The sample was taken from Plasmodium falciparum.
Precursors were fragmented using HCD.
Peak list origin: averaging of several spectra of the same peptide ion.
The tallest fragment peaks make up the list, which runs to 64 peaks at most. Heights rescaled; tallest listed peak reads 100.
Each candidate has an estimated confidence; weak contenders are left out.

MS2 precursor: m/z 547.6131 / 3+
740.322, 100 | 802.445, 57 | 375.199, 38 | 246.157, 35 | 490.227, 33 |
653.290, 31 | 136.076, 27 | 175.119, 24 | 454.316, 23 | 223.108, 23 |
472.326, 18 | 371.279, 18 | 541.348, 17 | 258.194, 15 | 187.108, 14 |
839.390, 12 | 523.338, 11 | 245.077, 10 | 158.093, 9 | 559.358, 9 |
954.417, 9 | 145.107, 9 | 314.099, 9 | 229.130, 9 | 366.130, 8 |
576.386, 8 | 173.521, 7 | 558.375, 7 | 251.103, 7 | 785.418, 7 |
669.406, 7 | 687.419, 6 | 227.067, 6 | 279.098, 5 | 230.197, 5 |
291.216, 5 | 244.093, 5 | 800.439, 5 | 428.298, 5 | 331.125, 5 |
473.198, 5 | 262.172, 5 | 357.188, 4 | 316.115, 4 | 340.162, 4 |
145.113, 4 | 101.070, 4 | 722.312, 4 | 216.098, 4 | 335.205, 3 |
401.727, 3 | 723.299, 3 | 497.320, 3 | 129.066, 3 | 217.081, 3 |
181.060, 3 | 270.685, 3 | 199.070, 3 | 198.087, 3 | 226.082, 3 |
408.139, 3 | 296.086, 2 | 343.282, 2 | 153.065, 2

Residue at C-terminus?
Arginine, symbol R.

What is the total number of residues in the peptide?
13 residues.

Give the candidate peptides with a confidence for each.
  [iTRAQ4plex]-LLTSQDVSYDEAR: 0.99

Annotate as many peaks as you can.
175.119 y1 | 246.157 y2 | 375.199 y3 | 490.227 y4 | 653.290 y5 | 740.322 y6 | 839.390 y7 | 954.417 y8 | 258.194 b1 | 371.279 b2 | 472.326 b3 | 559.358 b4 | 687.419 b5 | 802.445 b6 | 158.093 y1-17 | 229.130 y2-17 | 357.188 y3-18 | 473.198 y4-17 | 722.312 y6-18 | 723.299 y6-17 | 454.316 b3-18 | 541.348 b4-18 | 669.406 b5-18 | 785.418 b6-17 | 230.197 a1 | 343.282 a2 | 187.108 internal-VS | 198.087 internal-SQ-18 | 216.098 internal-SQ | 217.081 internal-DE-28 | 223.108 internal-SY-28 | 227.067 internal-DE-18 | 244.093 internal-QD | 245.077 internal-DE | 251.103 internal-SY | 279.098 internal-YD | 316.115 internal-DEA | 331.125 internal-SQD | 366.130 internal-SYD | 408.139 internal-YDE | 101.070 imm(Q) | 136.076 imm(Y) | 145.107 whole tag

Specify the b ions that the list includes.
b1, b2, b3, b4, b5 and b6.